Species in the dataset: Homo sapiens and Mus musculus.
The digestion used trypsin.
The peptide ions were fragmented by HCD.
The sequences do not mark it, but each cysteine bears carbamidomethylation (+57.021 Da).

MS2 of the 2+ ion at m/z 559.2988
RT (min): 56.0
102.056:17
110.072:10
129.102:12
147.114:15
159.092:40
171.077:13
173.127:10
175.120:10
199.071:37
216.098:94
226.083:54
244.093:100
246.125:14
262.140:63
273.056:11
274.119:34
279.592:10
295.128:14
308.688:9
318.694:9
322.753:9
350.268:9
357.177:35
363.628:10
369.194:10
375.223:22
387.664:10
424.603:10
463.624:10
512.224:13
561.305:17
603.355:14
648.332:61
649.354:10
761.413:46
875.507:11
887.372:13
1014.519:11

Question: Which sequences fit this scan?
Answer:
  NEIISWLDK - 99%

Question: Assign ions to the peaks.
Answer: 147.114 = y1+, 262.140 = y2+, 375.223 = y3+, 561.305 = y4+, 648.332 = y5+, 761.413 = y6+, 244.093 = b2+, 357.177 = b3+, 129.102 = y1-H2O+, 226.083 = b2-H2O+, 216.098 = a2+, 246.125 = int SW-CO, 274.119 = int SW, 102.056 = E immonium, 159.092 = W immonium

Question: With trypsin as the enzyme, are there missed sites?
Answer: It has none.

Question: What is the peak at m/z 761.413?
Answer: The identity of the m/z 761.413 peak is y6+: the last 6 residues (ISWLDK), charge 1+.

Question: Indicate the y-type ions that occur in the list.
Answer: y1, y2, y3, y4, y5 and y6.

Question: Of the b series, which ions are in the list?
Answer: b2 and b3.